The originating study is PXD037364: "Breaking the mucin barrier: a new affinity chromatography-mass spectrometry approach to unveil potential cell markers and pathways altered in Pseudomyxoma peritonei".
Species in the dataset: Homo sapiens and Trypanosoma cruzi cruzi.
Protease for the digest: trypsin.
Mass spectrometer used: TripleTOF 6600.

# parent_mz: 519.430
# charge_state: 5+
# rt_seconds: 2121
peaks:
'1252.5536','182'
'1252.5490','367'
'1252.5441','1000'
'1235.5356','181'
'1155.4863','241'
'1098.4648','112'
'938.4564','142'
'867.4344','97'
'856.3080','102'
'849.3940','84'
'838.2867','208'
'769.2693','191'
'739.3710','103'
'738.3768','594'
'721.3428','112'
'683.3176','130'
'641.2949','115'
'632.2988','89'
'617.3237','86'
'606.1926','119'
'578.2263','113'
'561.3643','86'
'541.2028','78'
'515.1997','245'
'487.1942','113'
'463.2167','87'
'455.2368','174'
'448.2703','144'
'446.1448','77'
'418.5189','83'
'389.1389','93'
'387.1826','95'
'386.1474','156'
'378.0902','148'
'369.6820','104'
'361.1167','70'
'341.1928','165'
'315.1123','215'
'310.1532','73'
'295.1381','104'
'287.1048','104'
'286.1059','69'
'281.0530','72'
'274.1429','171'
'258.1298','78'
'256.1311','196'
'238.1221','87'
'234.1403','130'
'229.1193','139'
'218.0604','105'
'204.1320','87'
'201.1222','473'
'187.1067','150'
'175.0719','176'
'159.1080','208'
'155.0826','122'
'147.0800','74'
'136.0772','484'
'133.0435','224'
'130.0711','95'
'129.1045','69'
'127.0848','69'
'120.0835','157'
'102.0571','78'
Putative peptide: DLC(cam)GC(cam)YSVSSVLPGC(cam)AEPWNHGK, 99%
Mods: carbamidomethylation on C3, carbamidomethylation on C5 and carbamidomethylation on C15; Elemental formula: C110H165N31O36S3; Theoretical neutral mass: 2592.1196 Da; Matched intensity: 53%; Cleavages seen: 13 of 22; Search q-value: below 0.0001; Source protein: Immunoglobulin heavy constant alpha 1 (IGHA1, P01876); Protein positions: 178-200
Assigned peaks:
204.1320 y2+
341.1928 y3+
455.2368 y4+
738.3768 y6+
369.6820 y6++
938.4564 y8+
1098.4648 y9+
1155.4863 y10+
1252.5536 y11+
683.3176 y12++
229.1193 b2+
606.1926 b5+
769.2693 b6+
856.3080 b7+
187.1067 y2-NH3+
721.3428 y6-NH3+
849.3940 y7-H2O+
1235.5356 y11-NH3+
838.2867 b7-H2O+
201.1222 a2+
127.0848 internal-PG-CO
155.0826 internal-PG
175.0719 internal-SS
218.0604 internal-C(cam)G
315.1123 internal-PGC(cam)
361.1167 internal-C(cam)AE
378.0902 internal-C(cam)GC(cam)
386.1474 internal-PGC(cam)A
133.0435 imm. C(cam)
136.0772 imm. Y